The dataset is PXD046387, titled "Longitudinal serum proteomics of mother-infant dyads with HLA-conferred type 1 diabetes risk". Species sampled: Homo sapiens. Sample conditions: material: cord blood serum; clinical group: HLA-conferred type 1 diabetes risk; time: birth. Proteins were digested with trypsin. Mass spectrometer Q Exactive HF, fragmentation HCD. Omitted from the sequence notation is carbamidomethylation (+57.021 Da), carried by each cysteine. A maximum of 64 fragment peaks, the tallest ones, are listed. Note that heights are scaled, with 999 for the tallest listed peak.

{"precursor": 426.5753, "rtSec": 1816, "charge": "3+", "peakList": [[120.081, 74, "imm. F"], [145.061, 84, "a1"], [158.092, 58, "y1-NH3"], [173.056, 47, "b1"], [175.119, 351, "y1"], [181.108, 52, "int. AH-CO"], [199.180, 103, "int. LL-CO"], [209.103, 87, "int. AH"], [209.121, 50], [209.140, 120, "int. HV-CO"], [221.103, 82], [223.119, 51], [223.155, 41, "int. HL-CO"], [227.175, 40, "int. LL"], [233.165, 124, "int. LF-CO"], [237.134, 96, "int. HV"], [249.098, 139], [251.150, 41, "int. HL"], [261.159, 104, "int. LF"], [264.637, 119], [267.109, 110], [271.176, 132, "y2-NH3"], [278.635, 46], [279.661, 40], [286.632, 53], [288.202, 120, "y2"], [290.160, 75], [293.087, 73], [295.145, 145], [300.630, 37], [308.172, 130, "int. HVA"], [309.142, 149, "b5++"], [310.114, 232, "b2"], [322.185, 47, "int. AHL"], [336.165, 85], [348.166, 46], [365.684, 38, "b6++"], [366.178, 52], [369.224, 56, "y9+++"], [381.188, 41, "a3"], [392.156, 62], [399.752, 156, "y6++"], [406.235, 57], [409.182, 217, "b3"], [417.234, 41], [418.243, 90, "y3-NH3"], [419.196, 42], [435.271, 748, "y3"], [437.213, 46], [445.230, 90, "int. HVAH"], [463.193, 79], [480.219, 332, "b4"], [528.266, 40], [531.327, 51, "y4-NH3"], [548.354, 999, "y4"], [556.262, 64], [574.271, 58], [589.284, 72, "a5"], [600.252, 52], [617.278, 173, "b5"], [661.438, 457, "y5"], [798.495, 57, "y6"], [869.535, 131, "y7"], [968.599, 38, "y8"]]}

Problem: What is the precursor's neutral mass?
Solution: Neutral mass: 1276.704 Da; formula: (m/z − 1.00728) × 3.

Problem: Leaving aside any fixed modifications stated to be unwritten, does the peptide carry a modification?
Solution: Yes, the peptide is modified: carbamylation on the N-terminus.

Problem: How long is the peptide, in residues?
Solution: 10 amino acid residues.

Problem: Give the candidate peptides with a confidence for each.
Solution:
- (carb)-EHVAHLLFLR, fairly confident, 90%